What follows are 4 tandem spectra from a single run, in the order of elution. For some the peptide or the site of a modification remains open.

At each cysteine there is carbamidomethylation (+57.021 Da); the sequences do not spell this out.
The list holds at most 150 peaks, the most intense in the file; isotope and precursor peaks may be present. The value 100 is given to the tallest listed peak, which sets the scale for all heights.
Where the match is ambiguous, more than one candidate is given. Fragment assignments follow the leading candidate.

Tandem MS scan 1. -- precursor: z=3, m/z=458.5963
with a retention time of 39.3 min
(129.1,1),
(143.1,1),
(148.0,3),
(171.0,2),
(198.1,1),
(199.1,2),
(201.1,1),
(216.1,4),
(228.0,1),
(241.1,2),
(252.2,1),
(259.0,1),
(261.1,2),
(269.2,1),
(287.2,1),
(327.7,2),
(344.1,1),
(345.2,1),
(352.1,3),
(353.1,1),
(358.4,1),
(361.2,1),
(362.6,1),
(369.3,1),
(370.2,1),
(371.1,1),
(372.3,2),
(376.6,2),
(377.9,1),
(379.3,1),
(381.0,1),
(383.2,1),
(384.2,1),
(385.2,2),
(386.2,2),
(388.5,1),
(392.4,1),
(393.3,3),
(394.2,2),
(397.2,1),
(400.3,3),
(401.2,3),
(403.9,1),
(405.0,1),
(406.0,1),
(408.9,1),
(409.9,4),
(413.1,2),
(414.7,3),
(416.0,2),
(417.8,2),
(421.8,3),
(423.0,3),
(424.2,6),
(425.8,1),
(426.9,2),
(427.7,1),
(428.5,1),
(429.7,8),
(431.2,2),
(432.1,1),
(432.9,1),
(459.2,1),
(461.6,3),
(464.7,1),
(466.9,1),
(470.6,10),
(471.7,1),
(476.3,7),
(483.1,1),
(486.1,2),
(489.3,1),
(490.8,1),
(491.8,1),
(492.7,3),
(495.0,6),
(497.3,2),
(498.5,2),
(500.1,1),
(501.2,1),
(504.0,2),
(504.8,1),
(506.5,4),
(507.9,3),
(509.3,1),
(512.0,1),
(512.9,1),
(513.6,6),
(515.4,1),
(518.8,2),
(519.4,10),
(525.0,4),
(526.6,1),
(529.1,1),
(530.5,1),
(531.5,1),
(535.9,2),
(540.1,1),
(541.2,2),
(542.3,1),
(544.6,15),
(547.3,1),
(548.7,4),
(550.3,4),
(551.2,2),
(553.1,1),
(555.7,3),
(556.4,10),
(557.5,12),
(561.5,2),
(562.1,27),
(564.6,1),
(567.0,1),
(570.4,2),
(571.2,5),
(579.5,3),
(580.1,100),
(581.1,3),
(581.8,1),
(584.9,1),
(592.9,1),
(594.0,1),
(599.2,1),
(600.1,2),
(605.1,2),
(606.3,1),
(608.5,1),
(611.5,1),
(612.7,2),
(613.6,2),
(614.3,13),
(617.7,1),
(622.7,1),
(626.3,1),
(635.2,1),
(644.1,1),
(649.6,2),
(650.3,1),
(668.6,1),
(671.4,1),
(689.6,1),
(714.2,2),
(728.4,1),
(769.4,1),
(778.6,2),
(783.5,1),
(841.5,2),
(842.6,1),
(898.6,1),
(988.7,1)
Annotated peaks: 148.0 (y1), 495.0 (y8++), 544.6 (y9++), 580.1 (y10++), 216.1 (b2), 557.5 (b10++), 614.3 (b11++)
Leading candidate: SKAVSQRKLDLE
Estimated probability: 0.95
Share of listed intensity explained: 35%; Backbone bonds with an ion: 5 of 11; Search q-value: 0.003; Observed mass: 1372.767 Da; Residues the ladder does not order: S1-K2, S5-D10

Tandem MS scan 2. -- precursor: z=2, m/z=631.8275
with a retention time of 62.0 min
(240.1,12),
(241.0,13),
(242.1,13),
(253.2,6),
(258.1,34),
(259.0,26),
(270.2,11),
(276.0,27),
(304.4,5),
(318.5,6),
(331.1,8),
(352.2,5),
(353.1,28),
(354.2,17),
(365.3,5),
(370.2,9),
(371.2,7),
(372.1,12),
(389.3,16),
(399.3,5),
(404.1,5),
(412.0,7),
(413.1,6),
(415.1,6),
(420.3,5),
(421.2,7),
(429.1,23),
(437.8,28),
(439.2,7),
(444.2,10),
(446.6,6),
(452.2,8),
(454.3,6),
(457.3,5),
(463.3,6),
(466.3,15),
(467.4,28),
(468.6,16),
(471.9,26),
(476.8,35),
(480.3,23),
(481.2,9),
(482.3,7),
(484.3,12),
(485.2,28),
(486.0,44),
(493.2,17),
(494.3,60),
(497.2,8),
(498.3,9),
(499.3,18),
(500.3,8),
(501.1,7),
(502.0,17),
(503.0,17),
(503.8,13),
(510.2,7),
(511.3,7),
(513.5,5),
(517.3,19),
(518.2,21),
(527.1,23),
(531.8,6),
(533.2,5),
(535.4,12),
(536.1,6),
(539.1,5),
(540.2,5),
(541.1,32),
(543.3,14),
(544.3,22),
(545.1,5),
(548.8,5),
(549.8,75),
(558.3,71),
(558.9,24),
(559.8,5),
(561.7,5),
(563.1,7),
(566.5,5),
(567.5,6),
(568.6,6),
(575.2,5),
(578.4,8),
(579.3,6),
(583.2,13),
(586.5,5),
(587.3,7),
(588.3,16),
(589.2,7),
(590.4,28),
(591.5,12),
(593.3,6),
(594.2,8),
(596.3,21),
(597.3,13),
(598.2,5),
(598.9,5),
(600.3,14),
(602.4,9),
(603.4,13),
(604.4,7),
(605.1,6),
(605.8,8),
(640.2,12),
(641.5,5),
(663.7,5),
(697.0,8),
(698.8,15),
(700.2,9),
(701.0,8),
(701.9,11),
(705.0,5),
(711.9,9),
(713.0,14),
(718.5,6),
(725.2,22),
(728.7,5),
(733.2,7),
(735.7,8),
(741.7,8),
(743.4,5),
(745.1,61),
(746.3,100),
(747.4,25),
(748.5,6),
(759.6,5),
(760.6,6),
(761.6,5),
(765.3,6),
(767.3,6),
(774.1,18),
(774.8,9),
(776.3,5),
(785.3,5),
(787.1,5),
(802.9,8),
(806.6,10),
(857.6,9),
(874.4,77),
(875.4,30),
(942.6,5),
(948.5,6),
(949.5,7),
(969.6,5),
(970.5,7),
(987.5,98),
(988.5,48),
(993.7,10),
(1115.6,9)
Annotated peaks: 276.0 (y2), 389.3 (y3), 517.3 (y4), 270.2 (b2), 746.3 (b6), 874.4 (b7), 987.5 (b8), 494.3 (b8++), 1115.6 (b9), 558.3 (b9++), 372.1 (y3-NH3), 499.3 (y4-H2O), 253.2 (b2-NH3), 454.3 (b4-NH3), 600.3 (b5-H2O), 969.6 (b8-H2O), 970.5 (b8-NH3), 242.1 (a2), 747.4 (b6 isotope), 875.4 (b7 isotope), 988.5 (b8 isotope)
Leading candidate: LRNSFQQLQE
Estimated probability: 0.90
Share of listed intensity explained: 31%; Backbone bonds with an ion: 5 of 9; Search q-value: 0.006; Observed mass: 1261.640 Da; Residues the ladder does not order: L1-R2, N3-Q6

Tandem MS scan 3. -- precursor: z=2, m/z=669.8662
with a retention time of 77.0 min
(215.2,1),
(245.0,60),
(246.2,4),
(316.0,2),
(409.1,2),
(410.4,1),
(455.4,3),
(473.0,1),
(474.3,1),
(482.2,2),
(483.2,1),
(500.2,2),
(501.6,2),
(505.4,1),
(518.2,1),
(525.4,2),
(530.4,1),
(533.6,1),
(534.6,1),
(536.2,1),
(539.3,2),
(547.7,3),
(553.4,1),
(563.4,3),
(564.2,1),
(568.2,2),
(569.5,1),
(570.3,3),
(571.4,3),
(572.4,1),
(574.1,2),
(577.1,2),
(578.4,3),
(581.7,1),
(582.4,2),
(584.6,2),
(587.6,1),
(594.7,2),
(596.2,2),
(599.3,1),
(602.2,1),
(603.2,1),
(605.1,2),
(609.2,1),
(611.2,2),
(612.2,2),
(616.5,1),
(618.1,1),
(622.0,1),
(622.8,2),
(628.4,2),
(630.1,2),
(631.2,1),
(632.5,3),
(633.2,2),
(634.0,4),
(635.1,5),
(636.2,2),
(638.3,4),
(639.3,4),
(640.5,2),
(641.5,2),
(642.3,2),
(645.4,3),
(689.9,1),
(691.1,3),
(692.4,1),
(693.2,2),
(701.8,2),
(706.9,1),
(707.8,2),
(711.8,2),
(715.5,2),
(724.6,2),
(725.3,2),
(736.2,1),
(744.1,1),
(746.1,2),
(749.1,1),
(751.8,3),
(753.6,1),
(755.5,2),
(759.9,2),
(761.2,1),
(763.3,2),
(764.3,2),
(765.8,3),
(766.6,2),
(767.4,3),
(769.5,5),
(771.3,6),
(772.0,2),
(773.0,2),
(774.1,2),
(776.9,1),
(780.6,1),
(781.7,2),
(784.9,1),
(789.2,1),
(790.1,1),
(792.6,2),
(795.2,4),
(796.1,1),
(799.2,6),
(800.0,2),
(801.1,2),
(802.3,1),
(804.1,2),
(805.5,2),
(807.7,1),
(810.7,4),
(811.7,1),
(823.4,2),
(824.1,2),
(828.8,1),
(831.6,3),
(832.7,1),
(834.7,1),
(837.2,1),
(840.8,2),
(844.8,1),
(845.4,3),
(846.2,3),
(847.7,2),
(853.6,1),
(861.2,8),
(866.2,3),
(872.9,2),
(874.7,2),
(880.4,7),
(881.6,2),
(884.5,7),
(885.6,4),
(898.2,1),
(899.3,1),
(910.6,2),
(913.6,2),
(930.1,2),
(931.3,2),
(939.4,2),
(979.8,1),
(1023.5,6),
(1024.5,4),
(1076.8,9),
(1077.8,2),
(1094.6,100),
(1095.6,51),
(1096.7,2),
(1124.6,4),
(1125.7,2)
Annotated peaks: no ion series assigned
Leading candidate: not identified
Observed mass: 1337.718 Da

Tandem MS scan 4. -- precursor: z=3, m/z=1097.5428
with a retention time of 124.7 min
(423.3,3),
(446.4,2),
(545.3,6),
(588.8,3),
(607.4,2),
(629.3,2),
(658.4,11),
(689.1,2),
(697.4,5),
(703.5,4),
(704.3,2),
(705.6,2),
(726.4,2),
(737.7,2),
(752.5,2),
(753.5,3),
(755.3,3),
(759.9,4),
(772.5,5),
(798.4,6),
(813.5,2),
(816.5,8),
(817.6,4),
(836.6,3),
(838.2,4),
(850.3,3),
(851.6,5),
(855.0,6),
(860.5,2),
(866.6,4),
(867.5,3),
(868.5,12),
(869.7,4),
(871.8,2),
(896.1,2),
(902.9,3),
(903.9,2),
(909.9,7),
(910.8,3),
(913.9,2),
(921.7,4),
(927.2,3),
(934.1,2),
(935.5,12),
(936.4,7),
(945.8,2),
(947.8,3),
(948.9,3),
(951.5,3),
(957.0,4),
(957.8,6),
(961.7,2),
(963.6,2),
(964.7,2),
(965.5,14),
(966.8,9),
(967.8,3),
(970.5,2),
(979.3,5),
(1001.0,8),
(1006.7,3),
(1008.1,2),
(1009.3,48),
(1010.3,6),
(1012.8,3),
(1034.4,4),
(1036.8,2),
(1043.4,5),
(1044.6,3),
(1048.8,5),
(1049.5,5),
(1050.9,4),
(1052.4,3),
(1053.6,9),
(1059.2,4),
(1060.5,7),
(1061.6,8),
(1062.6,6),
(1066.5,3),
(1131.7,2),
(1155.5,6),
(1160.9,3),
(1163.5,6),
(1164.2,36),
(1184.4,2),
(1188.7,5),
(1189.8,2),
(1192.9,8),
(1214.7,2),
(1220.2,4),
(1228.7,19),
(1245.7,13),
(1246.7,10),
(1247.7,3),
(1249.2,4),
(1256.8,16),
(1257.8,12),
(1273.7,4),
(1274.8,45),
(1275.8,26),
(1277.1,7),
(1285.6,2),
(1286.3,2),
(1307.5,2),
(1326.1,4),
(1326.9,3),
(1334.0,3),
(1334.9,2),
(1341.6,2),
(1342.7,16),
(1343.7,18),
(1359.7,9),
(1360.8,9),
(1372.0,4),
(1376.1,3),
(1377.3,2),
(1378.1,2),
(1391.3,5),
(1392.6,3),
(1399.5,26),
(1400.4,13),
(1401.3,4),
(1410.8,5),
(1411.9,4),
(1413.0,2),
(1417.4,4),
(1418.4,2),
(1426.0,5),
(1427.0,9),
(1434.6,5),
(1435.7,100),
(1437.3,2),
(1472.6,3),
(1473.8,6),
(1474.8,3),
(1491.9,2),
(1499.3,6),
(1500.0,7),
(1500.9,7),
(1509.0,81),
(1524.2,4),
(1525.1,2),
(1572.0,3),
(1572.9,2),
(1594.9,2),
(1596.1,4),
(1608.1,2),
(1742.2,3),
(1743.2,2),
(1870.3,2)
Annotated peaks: no ion series assigned
Leading candidate: no confident match
Observed mass: 3289.607 Da

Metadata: The sample material stems from Schizosaccharomyces pombe OY26. Sample conditions: strain: oy26; material: whole cell lysate; extract: in-gel digest with GluC. Proteins were cut into peptides with Glu-C. Tandem mass spectra were obtained on LTQ Orbitrap Elite by means of CID fragmentation. Expect fragment mass errors of up to 0.5 m/z.